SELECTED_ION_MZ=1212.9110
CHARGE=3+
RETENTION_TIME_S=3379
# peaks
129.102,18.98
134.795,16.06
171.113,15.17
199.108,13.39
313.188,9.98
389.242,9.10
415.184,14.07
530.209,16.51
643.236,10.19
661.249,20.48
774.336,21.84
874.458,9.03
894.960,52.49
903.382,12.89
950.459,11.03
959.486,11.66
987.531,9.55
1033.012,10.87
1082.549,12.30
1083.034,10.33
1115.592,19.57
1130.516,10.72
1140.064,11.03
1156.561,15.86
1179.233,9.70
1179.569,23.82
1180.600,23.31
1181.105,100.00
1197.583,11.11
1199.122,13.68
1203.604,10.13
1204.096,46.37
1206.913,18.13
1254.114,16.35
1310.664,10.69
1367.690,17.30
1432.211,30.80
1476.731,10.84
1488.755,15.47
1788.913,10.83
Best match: TPTDDMIENLLDDVFEPSKTEMGAIENELLEK
Est. probability: 99%
Runners-up: none in contention
PTMs: none
Monoisotopic mass: 3635.7110 Da
Share of listed intensity explained: 68%
Cleavages seen: 20 of 31
Protein: Uncharacterized protein (MMP0991, Q6LYK0)
Position in protein: 291-322
Taxon: Methanococcus maripaludis
Observed mass: 3635.711 Da
Marked peaks: 129.10 = y1-H2O | 171.11 = a2 | 199.11 = b2 | 313.19 = internal PSK | 389.24 = y3 | 415.18 = b4 | 530.21 = b5 | 643.24 = b6-H2O | 661.25 = b6 | 774.34 = b7 | 874.46 = y7 | 894.96 = y16++ | 903.38 = b8 | 950.46 = y17-H2O++ | 959.49 = y17++ | 987.53 = y8 | 1033.01 = y18++ | 1082.55 = y19++ | 1115.59 = y10 | 1130.52 = b10 | 1140.06 = y20++ | 1179.23 = y31+++ | 1179.57 = y31+++ isotope | 1197.58 = y21++ | 1206.91 = precursor-H2O+++ | 1254.11 = y22++ | 1310.66 = y23++ | 1367.69 = y24++ | 1432.21 = y25++ | 1476.73 = y13 | 1488.76 = y26++ | 1788.91 = y16

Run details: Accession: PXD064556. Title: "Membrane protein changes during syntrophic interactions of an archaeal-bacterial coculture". The study covers Nitratidesulfovibrio vulgaris str. Hildenborough and Methanococcus maripaludis S2. The sample: treatment: monoculture; material: whole cells; medium: CCMA medium, anaerobic, 37 °C; time: stationary phase. enzyme=trypsin. The instrument was Orbitrap Exploris 480, and the fragmentation method was HCD.